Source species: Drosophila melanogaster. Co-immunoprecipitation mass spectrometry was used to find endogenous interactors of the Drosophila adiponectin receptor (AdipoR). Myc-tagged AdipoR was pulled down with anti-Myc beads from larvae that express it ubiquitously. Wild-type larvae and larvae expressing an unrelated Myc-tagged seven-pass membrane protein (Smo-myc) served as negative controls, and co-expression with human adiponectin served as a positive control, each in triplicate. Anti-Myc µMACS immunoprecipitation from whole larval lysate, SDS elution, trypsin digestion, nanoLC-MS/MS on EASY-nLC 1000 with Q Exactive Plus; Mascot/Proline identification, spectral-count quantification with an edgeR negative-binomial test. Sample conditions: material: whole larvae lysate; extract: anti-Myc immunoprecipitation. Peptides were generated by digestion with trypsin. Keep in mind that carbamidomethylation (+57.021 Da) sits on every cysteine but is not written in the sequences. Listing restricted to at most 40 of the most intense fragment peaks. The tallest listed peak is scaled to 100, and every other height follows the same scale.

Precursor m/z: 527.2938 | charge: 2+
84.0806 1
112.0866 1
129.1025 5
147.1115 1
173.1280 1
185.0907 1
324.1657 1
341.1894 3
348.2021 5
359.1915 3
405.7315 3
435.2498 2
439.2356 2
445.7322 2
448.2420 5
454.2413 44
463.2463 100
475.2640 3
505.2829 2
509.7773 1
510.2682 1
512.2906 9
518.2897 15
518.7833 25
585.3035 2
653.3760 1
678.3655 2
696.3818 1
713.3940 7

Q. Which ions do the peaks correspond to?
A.
84.08  K-NH3 immonium
112.09  R-NH3 immonium
129.10  y(1)-H2O
147.11  y(1)
185.09  b(2)
324.17  b(3)-NH3
341.19  b(3)
348.20  b(6)++
359.19  y(3)
435.25  y(7)++
445.73  b(8)-NH3++
454.24  b(8)++
475.26  y(8)-NH3++
518.29  p-H2O++
518.78  p-NH3++
678.37  b(6)-NH3
713.39  y(6)

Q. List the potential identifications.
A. SPRPTRPDK
Match probability: 95%

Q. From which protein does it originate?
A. Large ribosomal subunit protein eL15 (RpL15, O17445), residues 39 to 47.

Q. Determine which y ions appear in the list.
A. y1, y3, y6 and y7.

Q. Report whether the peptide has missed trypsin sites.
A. Zero.

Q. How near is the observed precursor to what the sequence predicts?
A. Calculated m/z: 527.2936; error: +0.3 ppm.